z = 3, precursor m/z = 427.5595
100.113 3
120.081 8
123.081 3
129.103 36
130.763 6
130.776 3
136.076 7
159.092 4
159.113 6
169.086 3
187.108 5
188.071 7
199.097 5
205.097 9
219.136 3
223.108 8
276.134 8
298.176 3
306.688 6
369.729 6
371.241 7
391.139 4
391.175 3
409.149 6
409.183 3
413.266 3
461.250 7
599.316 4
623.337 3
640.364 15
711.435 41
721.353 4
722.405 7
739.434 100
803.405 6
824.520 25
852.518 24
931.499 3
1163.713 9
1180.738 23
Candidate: VSYKENVGKAW
Match confidence: 90%
Theoretical neutral mass: 1279.6561 Da; Precursor mass error: +0.5 ppm; Matched intensity: 13%; Bonds covered: 7 of 10; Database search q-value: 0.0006; Species: Homo sapiens; Precursor neutral mass: 1279.657 Da
Fragment matches: 205.097 = y1; 276.134 = y2; 461.250 = y4; 803.405 = y7; 931.499 = y8; 187.108 = b2; 721.353 = b6; 159.113 = a2; 136.076 = Y immonium; 159.092 = W immonium

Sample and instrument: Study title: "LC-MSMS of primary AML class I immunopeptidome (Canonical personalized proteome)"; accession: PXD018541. Taxonomy: Homo sapiens. Sample details: material: leukemic blasts; clinical group: acute myeloid leukemia; extract: MHC class I peptides. Keep in mind that nobody digested this sample with a protease before measuring it. MS/MS acquired on Q Exactive HF.